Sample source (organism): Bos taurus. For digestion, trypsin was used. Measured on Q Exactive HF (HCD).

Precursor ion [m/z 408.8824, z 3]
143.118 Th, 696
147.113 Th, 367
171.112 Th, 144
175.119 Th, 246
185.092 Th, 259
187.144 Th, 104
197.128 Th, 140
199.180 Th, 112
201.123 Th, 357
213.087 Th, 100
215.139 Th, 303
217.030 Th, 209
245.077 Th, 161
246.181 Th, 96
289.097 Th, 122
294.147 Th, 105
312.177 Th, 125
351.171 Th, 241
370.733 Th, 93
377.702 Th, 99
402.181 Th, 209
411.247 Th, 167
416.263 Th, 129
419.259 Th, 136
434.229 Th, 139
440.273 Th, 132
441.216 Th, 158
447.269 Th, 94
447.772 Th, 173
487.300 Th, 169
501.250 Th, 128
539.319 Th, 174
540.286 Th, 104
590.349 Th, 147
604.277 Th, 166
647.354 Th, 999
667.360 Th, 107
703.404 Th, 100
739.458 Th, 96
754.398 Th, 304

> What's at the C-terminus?
The residue is arginine (R).

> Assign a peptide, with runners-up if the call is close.
IEDLSQQVHR
Conf.: 99%

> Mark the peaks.
y6 at 754.398; a2 at 215.139; y1 at 175.119; y3 at 411.247; y2 at 312.177; y5 at 667.360; y6^2+ at 377.702